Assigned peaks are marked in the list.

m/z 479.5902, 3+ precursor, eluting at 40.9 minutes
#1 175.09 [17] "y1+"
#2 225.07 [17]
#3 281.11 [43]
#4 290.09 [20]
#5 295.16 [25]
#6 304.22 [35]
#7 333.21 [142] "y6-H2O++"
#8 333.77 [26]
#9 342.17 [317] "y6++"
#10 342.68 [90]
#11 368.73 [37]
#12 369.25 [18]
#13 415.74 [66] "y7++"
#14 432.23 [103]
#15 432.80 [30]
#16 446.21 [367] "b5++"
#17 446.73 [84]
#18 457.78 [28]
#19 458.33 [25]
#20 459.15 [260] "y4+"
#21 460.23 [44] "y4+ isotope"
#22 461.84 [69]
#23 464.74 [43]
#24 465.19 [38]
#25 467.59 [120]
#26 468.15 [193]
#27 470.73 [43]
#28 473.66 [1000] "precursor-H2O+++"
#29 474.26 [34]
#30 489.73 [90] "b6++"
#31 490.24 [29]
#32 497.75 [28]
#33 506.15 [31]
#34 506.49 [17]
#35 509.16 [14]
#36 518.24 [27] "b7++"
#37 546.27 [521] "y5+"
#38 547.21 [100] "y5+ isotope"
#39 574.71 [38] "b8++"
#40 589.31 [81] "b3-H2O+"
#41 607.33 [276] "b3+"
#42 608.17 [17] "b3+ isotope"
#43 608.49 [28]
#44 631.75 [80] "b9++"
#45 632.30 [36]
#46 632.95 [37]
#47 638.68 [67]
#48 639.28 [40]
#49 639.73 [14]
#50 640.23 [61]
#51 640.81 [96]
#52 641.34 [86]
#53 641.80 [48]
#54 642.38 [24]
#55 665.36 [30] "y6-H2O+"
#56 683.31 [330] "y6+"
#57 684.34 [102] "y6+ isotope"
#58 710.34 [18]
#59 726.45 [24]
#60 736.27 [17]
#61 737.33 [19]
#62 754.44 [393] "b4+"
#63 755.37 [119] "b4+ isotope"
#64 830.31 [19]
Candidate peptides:
#1 (tmtpro)-SNTFHSGLNR | 99%
Modifications: a TMTpro tag on the N-terminus
Elemental formula: C55[13C]7H98N18[15N]2O19
Monoisotopic mass: 1435.7493 Da
Mass error: -0.3 ppm
Share of listed intensity explained: 70%
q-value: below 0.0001
Taxon: Streptomyces formicae
Stretches of unproven order: S1-T3

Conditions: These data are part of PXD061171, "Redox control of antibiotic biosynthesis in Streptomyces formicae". Material from Streptomyces formicae was analysed. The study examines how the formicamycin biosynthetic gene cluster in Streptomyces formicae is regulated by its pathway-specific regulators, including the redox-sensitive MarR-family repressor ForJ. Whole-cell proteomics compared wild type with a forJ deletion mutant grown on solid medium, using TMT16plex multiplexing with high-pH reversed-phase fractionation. Recorded for this sample: material: whole-cell biomass; medium: SFM agar; time: 5 days growth. Digestion protease: trypsin. Instrument: Orbitrap Eclipse; fragmentation: CID. MS2 resolution: low (0.5 m/z tolerance).